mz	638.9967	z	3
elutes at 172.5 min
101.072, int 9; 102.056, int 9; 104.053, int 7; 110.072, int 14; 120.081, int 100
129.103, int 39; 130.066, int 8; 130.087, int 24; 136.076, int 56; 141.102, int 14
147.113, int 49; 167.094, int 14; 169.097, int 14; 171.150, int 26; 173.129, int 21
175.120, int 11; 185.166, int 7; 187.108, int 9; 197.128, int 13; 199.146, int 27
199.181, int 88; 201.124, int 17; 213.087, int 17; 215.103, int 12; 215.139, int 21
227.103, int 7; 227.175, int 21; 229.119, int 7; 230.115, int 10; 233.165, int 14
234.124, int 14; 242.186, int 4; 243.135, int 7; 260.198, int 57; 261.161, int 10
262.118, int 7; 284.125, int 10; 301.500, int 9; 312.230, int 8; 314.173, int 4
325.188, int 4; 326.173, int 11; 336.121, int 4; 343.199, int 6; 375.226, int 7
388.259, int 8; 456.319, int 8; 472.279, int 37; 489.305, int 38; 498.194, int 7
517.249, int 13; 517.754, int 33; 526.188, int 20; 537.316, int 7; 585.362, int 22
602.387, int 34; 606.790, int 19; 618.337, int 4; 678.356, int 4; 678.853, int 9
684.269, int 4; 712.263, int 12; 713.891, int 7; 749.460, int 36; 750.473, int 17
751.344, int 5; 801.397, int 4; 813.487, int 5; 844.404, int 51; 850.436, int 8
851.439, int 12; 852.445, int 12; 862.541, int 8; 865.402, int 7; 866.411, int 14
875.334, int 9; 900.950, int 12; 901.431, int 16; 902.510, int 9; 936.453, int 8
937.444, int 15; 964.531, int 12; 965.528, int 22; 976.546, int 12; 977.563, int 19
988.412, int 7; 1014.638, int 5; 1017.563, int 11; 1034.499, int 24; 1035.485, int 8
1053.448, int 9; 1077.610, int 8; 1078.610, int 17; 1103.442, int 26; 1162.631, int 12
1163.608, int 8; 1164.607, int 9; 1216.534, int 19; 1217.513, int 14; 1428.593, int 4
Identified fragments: [(147.113, "y1"), (260.198, "y2"), (388.259, "y3"), (489.305, "y4"), (602.387, "y5"), (749.460, "y6"), (375.226, "y6++"), (862.541, "y7"), (977.563, "y8"), (801.397, "y14++"), (215.103, "b2"), (314.173, "b3"), (1053.448, "b10"), (129.103, "y1-H2O"), (130.087, "y1-NH3"), (242.186, "y2-H2O"), (472.279, "y4-NH3"), (585.362, "y5-NH3"), (187.108, "a2"), (325.188, "internal-ITQ-H2O"), (336.121, "internal-GYD"), (343.199, "internal-ITQ"), (101.072, "imm Q"), (102.056, "imm E"), (120.081, "imm F"), (136.076, "imm Y")]
Candidates:
  VDVSSTEGYDLFITQLK, 0.99
Mods: none
Theoretical neutral mass: 1913.9622 Da
Cleavages seen: 10 of 16
Taxon: Bos taurus
Residues whose order the peaks leave open: V1-D2, S4-Y9

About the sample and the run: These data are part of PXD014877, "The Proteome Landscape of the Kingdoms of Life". The sample: organism: Gallus gallus; fraction: high-pH fraction 7. Peptides were generated by digestion with trypsin. Mass spectrometer Q Exactive, fragmentation HCD.